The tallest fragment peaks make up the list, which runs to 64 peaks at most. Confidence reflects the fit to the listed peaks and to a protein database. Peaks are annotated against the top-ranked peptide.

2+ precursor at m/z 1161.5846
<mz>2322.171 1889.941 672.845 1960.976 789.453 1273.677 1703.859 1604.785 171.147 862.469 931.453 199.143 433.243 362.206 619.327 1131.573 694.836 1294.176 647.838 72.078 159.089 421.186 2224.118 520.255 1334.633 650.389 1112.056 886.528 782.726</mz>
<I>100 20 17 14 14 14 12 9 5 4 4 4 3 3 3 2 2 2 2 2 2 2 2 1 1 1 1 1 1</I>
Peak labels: 650.389 y5 | 862.469 y7 +PD | 1273.677 y11 | 1604.785 y14 +SED | 1703.859 y15 +V | 1889.941 y16 +W | 1960.976 y17 +A | 1112.056 y19^2 +VY | 199.143 b2 +VV | 362.206 b3 +Y | 433.243 b4 +A | 619.327 b5 +W | 171.147 a2 | 2322.171 parent | 421.186 YAW internal | 520.255 VYAW internal | 159.089 immonium W
Possible sequences:
- VVYAWVSEDPGKEPDYQVIK (confidence 90%)
Modifications: none | Monoisotopic mass: 2321.1580 Da | Error: -1.4 ppm | Explained intensity: 79% | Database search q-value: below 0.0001 | Precursor neutral mass: 2321.155 Da

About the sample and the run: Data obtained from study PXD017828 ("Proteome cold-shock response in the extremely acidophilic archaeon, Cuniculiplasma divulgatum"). Organism(s): Cuniculiplasma divulgatum. Experimental condition: strain: S5 (JCM 30642T); material: cells; medium: modified DSMZ medium 88. Cleavage enzyme: trypsin.